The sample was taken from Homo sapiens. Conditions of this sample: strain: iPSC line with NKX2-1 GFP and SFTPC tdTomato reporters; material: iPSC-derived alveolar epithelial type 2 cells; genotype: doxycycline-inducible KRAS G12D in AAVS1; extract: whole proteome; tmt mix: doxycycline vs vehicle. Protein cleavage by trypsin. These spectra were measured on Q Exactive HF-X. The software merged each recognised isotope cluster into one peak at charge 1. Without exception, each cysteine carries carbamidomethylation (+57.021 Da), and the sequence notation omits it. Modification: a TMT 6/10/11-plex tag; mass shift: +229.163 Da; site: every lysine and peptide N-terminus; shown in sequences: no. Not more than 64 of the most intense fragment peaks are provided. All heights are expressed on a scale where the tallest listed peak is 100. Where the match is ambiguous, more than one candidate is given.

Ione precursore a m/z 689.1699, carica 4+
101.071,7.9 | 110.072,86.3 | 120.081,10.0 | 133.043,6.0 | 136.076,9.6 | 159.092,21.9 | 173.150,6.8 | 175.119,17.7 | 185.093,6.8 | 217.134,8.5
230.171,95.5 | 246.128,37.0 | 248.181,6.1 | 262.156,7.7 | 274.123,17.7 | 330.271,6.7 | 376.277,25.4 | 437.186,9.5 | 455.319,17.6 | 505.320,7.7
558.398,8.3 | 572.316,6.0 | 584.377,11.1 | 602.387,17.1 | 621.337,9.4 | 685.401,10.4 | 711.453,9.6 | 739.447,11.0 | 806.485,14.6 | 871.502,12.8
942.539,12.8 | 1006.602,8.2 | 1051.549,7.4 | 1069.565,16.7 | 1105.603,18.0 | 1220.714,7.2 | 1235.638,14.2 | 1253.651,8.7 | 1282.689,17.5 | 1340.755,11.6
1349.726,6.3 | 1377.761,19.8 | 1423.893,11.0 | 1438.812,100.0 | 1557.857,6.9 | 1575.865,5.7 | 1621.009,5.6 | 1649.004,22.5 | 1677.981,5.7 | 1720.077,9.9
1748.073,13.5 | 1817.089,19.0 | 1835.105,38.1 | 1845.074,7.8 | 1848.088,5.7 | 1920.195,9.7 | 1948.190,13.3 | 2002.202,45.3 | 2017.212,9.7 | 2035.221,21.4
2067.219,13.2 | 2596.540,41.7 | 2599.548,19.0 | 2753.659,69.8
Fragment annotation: 376.277 = y1+, 505.320 = y2+, 806.485 = y5+, 1006.602 = y7+, 1423.893 = b7+, 1649.004 = b9+, 1748.073 = b10+, 1835.105 = b11+, 1948.190 = b12+, 2035.221 = b13+, 1817.089 = b11-H2O+, 2017.212 = b13-H2O+, 1621.009 = a9+, 1720.077 = a10+, 1920.195 = a12+, 2753.659 = parent+, 101.071 = imm(Q), 136.076 = imm(Y), 230.171 = cleaved tag
Ranking:
1. TGTYKGKPQVSISITEK (99%)
Calculated monoisotopic mass: 2752.6510 Da; Error: -0.2 ppm; Matched intensity: 35%; Cleavages seen: 8 of 16; From protein: AP-5 complex subunit mu-1 (AP5M1, Q9H0R1); Precursor neutral mass: 2752.650 Da; Order not fixed by the main ion series: T1-K7, P8-Q9, I14-T15